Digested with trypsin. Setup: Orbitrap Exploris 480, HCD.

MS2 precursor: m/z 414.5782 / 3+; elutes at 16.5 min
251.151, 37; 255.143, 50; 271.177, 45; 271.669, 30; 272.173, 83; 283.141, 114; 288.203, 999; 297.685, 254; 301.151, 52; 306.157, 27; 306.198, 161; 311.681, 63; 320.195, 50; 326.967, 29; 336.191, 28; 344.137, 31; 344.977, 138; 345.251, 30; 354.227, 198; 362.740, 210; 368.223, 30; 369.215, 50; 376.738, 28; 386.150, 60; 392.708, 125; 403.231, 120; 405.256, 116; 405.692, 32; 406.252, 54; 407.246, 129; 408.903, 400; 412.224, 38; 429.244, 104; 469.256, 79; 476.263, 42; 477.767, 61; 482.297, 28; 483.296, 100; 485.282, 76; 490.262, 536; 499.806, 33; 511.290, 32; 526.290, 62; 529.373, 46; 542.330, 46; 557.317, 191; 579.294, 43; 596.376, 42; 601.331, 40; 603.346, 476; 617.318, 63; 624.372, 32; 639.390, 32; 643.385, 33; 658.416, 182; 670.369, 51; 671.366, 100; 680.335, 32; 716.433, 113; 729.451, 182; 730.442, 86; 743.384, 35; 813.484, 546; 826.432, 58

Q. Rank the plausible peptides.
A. KDGKPLLSDLR, confident, 99%

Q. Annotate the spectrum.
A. 255.143 is b5-NH3++; 271.177 is y2-NH3+; 283.141 is b3-H2O+; 288.203 is y2+; 301.151 is b3+; 311.681 is b6-NH3++; 320.195 is b6++; 368.223 is b7-NH3++; 376.738 is b7++; 403.231 is y3+; 407.246 is y7++; 408.903 is p-NH3+++; 412.224 is b4-NH3+; 429.244 is b4+; 469.256 is b9-NH3++; 477.767 is b9++; 490.262 is y4+; 499.806 is y9++; 526.290 is internal-PLLSD; 557.317 is y10++; 603.346 is y5+; 716.433 is y6+; 813.484 is y7+
Likely interfering peptide: VAEAIVVK, 2+, precursor 414.76. Ions: 345.251 is y3+; 529.373 is y5+; 658.416 is y6+; 729.451 is y7+